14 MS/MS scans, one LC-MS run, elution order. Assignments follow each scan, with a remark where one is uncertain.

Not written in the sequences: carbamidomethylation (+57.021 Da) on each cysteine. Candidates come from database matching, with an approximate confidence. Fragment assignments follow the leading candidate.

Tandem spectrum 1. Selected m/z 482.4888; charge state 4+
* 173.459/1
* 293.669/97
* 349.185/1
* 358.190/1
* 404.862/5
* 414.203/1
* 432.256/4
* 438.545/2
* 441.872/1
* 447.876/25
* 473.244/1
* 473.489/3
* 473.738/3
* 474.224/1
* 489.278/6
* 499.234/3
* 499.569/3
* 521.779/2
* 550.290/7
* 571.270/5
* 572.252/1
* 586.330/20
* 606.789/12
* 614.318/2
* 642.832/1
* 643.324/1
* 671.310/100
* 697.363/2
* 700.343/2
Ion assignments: 671.310 [b14^2]; 293.669 [y6^2]; 447.876 [b14^3]; 586.330 [y6]; 606.789 [b13^2]; 489.278 [y5]; 571.270 [b12^2]; 404.862 [b13^3]; 432.256 [y4]; 499.569 [b16^3 isotope]; 499.234 [b16^3]; 697.363 [y7-18]; 349.185 [y7-18^2]; 358.190 [y7^2]
What it could be:
1. ADGGRDSRPASAAEPGGSLR, 90%
Mass error: -2.2 ppm | Taxon: Mus musculus | Residues whose order the peaks leave open: A1-A12, G17-R20

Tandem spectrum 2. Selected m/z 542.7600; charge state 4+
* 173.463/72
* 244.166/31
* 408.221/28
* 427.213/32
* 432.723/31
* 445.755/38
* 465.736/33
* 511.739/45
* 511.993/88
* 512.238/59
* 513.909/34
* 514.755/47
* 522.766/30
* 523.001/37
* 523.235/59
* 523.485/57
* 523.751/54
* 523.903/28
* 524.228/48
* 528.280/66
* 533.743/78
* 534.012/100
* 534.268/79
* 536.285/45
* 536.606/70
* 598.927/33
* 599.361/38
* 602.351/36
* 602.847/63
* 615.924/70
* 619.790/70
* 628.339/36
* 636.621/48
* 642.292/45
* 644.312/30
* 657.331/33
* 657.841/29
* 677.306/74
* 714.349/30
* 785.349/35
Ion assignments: 677.306 [y12^2]; 619.790 [y11^2]; 642.292 [b17^3]; 599.361 [b5]; 785.349 [y14^2]; 465.736 [b8^2]; 244.166 [y2]; 408.221 [b7^2]; 523.903 [y14^3]
What it could be:
1. ERLTVSEDGSQVNHQEDPK, 60%
2. something unlisted, 40%

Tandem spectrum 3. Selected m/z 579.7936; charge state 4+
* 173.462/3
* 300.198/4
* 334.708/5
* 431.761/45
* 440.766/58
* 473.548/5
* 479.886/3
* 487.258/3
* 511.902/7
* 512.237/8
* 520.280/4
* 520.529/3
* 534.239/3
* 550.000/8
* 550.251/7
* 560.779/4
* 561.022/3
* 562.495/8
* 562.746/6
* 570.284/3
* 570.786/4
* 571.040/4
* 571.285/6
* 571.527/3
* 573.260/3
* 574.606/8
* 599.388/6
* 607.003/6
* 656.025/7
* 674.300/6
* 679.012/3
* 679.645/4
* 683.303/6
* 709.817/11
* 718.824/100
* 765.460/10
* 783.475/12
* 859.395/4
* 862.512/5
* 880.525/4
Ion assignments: 718.824 [b14^2]; 440.766 [y8^2]; 431.761 [y8-18^2]; 783.475 [y7]; 709.817 [b14-18^2]; 765.460 [y7-18]; 512.237 [b15^3 isotope]; 511.902 [b15^3]; 683.303 [b13^2]; 599.388 [y5]; 674.300 [b13-18^2]; 334.708 [y6-18^2]; 862.512 [y8-18]; 880.525 [y8]; 859.395 [b17^2]; 300.198 [y5^2]; 534.239 [b9^2]; 573.260 [b17^3]
What it could be:
1. TLCSM[+15.9949]HHLAPGGSAPPSPLLTR, 60%
2. something unlisted, 40%

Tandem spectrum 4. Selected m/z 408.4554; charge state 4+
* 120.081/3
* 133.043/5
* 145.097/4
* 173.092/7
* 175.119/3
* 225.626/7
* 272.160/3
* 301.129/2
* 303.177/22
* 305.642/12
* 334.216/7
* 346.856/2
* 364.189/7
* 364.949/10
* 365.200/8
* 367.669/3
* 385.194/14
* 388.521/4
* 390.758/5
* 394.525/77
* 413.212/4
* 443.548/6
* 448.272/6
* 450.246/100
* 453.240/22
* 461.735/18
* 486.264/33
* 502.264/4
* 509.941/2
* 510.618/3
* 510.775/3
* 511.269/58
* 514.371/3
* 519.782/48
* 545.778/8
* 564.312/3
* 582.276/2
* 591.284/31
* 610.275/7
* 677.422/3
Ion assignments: 450.246 [y3]; 394.525 [b10^3]; 511.269 [b9^2]; 591.284 [b10^2]; 303.177 [y2]; 461.735 [b8^2]; 305.642 [y4^2]; 225.626 [y3^2]; 610.275 [y4]; 443.548 [b11^3]; 133.043 [imm(C(cam))]; 502.264 [b9-18^2]; 175.119 [y1]; 120.081 [imm(F)]; 582.276 [b10-18^2]
What it could be:
1. DKVDHVVEVCFQR, 90%
Mass error: -0.5 ppm | Taxon: Mus musculus | Residues whose order the peaks leave open: D1-E8

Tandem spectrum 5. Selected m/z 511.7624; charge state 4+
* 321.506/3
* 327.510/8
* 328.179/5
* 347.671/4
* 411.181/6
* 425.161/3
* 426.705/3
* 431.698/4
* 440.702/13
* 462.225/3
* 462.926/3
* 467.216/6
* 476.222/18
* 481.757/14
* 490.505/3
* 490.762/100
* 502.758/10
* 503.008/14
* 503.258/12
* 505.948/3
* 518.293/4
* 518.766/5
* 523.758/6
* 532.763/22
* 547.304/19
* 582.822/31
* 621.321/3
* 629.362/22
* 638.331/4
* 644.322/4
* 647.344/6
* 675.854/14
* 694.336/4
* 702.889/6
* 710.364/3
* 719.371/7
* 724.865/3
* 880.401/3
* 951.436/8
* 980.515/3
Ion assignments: 490.762 [y8^2]; 582.822 [y10^2]; 532.763 [b10^2]; 547.304 [y9^2]; 476.222 [b9^2]; 481.757 [y8-18^2]; 675.854 [y12^2]; 440.702 [b8^2]; 951.436 [b9]; 327.510 [y8^3]; 719.371 [y13^2]; 411.181 [b3]; 467.216 [b9-18^2]; 647.344 [y11^2]; 523.758 [b10-18^2]; 328.179 [y5^2]; 347.671 [b6^2]; 638.331 [y5-17]; 431.698 [b8-18^2]; 518.293 [y4]; 694.336 [b6]; 644.322 [y17^3]; 880.401 [b8]; 710.364 [y13-18^2]; 980.515 [y8]
What it could be:
1. LCHVPSGEALPLDHTLER, 99%
Mass error: -0.1 ppm | Taxon: Mus musculus | Residues whose order the peaks leave open: C2-H3, V4-P5, P11-D13, T15-R18

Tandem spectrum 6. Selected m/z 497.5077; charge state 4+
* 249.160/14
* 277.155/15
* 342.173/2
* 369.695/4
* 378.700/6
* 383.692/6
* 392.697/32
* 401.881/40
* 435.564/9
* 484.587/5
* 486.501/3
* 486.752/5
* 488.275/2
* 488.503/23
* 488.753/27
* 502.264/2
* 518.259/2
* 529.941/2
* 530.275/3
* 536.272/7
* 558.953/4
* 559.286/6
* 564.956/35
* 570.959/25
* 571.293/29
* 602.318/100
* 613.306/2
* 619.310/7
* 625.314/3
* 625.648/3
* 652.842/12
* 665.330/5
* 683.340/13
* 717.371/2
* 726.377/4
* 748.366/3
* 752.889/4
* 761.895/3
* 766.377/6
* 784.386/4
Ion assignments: 602.318 [y10^2]; 401.881 [y10^3]; 571.293 [y15^3 isotope]; 570.959 [y15^3]; 277.155 [b2]; 249.160 [a2]; 683.340 [b6]; 652.842 [y11^2]; 435.564 [y11^3]; 536.272 [b5]; 766.377 [b7-18]; 665.330 [b6-18]; 484.587 [y12^3]; 752.889 [y13-18^2]; 726.377 [y12^2]; 784.386 [b7]; 625.648 [y16^3 isotope]; 761.895 [y13^2]; 625.314 [y16^3]; 717.371 [y12-18^2]; 518.259 [b5-18]; 488.275 [y8^2]
What it could be:
1. IYSTAFTPMYHAVTTRK, 90%
Mass error: -0.8 ppm | Taxon: Mus musculus | Residues whose order the peaks leave open: S3-T4, P8-M9, Y10-K17

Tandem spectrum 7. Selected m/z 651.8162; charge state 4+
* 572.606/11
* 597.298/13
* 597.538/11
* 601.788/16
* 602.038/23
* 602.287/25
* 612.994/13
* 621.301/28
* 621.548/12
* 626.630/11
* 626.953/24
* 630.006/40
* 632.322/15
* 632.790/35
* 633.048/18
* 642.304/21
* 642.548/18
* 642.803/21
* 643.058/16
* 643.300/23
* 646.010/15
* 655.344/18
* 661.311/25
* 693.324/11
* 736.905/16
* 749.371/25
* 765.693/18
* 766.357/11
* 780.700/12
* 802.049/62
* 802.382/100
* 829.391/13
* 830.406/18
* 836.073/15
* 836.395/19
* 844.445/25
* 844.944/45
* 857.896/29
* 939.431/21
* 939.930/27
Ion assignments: 802.382 [y22^3 isotope]; 802.049 [y22^3]; 857.896 [y15^2]; 939.930 [y16^2 isotope]; 749.371 [y13^2]; 602.287 [y22^4 2nd isotope]; 602.038 [y22^4 isotope]; 939.431 [y16^2]; 655.344 [y11^2]; 601.788 [y22^4]; 829.391 [y14^2]; 693.324 [y18^3]; 626.630 [y16^3]
What it could be:
1. VTGPTATVYGCGMSVDLCRGPHLR, 90%
Mass error: -1.9 ppm | Taxon: Mus musculus | Residues whose order the peaks leave open: V1-T2, G3-A6, T7-V8, G12-M13, S14-R24

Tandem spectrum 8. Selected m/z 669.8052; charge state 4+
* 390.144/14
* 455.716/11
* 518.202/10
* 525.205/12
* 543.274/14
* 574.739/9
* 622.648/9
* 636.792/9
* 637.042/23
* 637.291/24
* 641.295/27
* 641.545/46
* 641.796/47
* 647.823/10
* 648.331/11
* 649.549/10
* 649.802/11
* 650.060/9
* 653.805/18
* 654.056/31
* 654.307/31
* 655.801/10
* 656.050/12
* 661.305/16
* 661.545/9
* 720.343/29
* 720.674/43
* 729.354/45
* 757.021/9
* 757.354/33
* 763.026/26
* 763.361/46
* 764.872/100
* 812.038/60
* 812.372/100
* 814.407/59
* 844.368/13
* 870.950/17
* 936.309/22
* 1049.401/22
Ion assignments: 764.872 [y12^2]; 812.372 [y19^3 isotope]; 812.038 [y19^3]; 814.407 [y13^2]; 641.796 [y20^4 2nd isotope]; 763.361 [y18^3 isotope]; 641.545 [y20^4 isotope]; 729.354 [y11^2]; 720.674 [y17^3 isotope]; 654.056 [p-64^4 isotope]; 654.307 [p-64^4 2nd isotope]; 720.343 [y17^3]; 641.295 [y20^4]; 763.026 [y18^3]; 936.309 [b8]; 1049.401 [b9]; 653.805 [p-64^4]; 870.950 [y14^2]; 390.144 [b4]; 543.274 [y13^3]; 455.716 [y7^2]; 647.823 [y10^2]; 518.202 [b5]
What it could be:
1. GGQM[+15.9949]QCEELVAYLRDESEFRDK, 90%
Mass error: -1.4 ppm | Taxon: Mus musculus | Residues whose order the peaks leave open: C6-E8, L13-D15, E16-K22

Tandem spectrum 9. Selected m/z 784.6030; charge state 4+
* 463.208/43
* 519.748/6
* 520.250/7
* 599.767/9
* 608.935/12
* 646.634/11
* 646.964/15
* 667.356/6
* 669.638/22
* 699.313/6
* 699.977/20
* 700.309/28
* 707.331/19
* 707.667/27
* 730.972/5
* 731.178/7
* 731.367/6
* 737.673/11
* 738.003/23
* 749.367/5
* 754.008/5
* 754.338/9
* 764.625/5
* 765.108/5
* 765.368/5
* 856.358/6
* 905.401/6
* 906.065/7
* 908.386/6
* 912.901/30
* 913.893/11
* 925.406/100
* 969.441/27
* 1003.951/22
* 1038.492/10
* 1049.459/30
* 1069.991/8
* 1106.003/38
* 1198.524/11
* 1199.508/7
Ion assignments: 925.406 [y7]; 463.208 [y7^2]; 1106.003 [b18^2]; 1049.459 [b17^2]; 912.901 [b15^2]; 700.309 [b17^3 isotope]; 969.441 [b16^2]; 738.003 [b18^3 isotope]; 699.977 [b17^3]; 646.964 [b16^3 isotope]; 608.935 [b15^3]; 1198.524 [y9]; 646.634 [b16^3]; 737.673 [b18^3]; 1038.492 [y8]; 599.767 [y9^2]; 520.250 [y8^2 isotope]; 519.748 [y8^2]; 905.401 [b22^3]; 856.358 [b14^2]; 908.386 [y7-17]; 699.313 [y5]
What it could be:
1. NARPEDLMNMQHCNLLCLPENYQM[+15.9949]K, 90%
Mass error: -1.1 ppm | Residues whose order the peaks leave open: N1-N14, P19-E20, N21-Y22, Q23-K25

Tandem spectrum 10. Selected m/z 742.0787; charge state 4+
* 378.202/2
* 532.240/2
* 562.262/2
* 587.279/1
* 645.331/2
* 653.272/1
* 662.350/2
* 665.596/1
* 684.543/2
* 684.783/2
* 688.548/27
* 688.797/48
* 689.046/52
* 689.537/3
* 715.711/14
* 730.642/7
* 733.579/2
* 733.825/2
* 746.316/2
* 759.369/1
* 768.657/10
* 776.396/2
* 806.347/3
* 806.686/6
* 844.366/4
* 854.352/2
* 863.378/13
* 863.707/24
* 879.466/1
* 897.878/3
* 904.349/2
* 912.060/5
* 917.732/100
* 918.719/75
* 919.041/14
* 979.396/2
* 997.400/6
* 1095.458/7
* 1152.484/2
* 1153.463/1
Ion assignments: 917.732 [y22^3]; 689.046 [y22^4 2nd isotope]; 688.797 [y22^4 isotope]; 688.548 [y22^4]; 863.707 [b21^3]; 863.378 [y21^3]; 768.657 [y18^3]; 730.642 [y17^3]; 1095.458 [y17^2]; 997.400 [y15^2]; 806.686 [y19^3 isotope]; 844.366 [y20^3]; 806.347 [y19^3]; 1152.484 [y18^2]; 645.331 [b6-17]; 378.202 [b3]; 532.240 [b5-17]; 776.396 [b7]; 904.349 [y14^2]; 662.350 [b6]; 759.369 [b7-17]
What it could be:
1. TIYGNLNPVWEENFHFECHNSSDR, 90%
Mass error: -1.0 ppm | Taxon: Mus musculus | Residues whose order the peaks leave open: T1-I2, P8-V9, E11-S21, S22-R24

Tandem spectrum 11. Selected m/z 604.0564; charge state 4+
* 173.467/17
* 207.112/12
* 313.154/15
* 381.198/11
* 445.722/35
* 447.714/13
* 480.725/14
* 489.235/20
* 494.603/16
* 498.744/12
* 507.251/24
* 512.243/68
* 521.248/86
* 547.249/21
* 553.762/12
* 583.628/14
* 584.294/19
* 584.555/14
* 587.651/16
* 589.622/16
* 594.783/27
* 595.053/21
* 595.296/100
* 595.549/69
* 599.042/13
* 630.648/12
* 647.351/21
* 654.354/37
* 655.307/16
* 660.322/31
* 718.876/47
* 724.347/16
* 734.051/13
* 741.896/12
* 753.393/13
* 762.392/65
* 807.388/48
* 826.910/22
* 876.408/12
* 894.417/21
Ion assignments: 762.392 [y14^2]; 718.876 [y13^2]; 654.354 [y12^2]; 445.722 [b7^2]; 826.910 [y15^2]; 647.351 [b5]; 489.235 [b8^2]; 589.622 [y16^3]; 480.725 [b8-17^2]; 753.393 [y14-18^2]; 553.762 [b9^2]; 381.198 [b6^2]
What it could be:
1. TREFLNESETPMASVGEFLKK, 90%
Mass error: -1.2 ppm | Taxon: Mus musculus | Residues whose order the peaks leave open: T1-L5, T10-K21

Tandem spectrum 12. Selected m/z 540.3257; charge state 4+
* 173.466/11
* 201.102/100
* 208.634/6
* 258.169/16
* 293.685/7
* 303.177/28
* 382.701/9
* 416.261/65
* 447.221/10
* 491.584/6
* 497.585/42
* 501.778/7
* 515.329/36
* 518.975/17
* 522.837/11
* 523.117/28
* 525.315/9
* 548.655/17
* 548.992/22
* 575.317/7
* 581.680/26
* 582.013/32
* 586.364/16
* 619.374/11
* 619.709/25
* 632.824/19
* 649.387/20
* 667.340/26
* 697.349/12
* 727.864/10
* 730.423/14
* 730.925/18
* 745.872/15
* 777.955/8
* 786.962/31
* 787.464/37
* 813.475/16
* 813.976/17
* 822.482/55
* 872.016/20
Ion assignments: 416.261 [y3]; 822.482 [b16^2]; 787.464 [b15^2 isotope]; 515.329 [y4]; 582.013 [b17^3 isotope]; 786.962 [b15^2]; 303.177 [y2]; 581.680 [b17^3]; 548.992 [b16^3 isotope]; 872.016 [b17^2]; 649.387 [y12^2]; 730.925 [b14^2 isotope]; 548.655 [b16^3]; 813.976 [b16-17^2]; 258.169 [y4^2]; 586.364 [y5]; 813.475 [b16-18^2]; 730.423 [b14^2]; 619.374 [b18^3]; 777.955 [b15-18^2]; 293.685 [y5^2]; 208.634 [y3^2]
What it could be:
1. LVLLDGIHRVNAGTLAVLQR, 90%
Mass error: -0.4 ppm | Taxon: Mus musculus | Residues whose order the peaks leave open: L1-H8, R9-T14, Q19-R20

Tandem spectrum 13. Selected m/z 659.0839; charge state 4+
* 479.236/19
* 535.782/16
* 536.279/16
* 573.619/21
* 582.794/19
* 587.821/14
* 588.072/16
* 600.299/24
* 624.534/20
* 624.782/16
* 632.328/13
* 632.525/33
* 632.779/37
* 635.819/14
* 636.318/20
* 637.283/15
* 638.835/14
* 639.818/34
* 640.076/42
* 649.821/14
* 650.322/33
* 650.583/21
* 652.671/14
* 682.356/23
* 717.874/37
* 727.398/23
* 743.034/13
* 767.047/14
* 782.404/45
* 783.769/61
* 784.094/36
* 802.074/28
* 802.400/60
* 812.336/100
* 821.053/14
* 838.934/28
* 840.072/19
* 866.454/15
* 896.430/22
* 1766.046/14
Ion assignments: 782.404 [y13^2]; 717.874 [y12^2]; 838.934 [y14^2]; 600.299 [b10^2]; 682.356 [y11^2]; 636.318 [b11^2 isotope]; 479.236 [b8^2]; 536.279 [b9^2 isotope]; 535.782 [b9^2]; 635.819 [b11^2]; 638.835 [y10^2]
What it could be:
1. VQREETDVLEASLCSLRIETER, 60%
2. something unlisted, 40%

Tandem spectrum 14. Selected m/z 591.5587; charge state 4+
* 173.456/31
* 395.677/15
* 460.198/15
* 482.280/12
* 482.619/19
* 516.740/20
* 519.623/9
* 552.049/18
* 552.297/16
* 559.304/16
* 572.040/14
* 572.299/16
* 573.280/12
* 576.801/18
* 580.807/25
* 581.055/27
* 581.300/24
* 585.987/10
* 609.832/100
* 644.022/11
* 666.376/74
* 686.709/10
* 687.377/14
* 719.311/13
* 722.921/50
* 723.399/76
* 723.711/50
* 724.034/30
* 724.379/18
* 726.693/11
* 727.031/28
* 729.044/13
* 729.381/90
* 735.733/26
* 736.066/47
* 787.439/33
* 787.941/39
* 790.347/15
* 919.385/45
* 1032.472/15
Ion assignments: 666.376 [y11^2]; 722.921 [y12^2]; 919.385 [b8]; 787.941 [y13^2 isotope]; 787.439 [y13^2]; 516.740 [b9^2]; 482.619 [y12^3 isotope]; 395.677 [b7^2]; 790.347 [b7]; 460.198 [b8^2]; 1032.472 [b9]; 482.280 [y12^3]
What it could be:
1. M[+15.9949]GAYHTIELEPNRQFTLAKK, 60%
2. something unlisted, 40%

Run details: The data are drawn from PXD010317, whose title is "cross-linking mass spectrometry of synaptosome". Origin (species): Mus musculus. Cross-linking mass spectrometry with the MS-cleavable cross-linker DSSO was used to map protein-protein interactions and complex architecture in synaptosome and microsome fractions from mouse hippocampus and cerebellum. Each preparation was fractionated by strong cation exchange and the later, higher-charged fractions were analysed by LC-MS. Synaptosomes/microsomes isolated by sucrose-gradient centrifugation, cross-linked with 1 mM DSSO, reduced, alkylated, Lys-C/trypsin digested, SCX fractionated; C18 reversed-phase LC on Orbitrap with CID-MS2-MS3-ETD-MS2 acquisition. Sample details: run type: fraction series; strain: C57BL/6; material: hippocampus; extract: synaptosome fraction; treatment: DSSO cross-linking; fraction: SCX fraction 18. For digestion, trypsin was used. Spectra were recorded on LTQ Orbitrap Elite using CID fragmentation.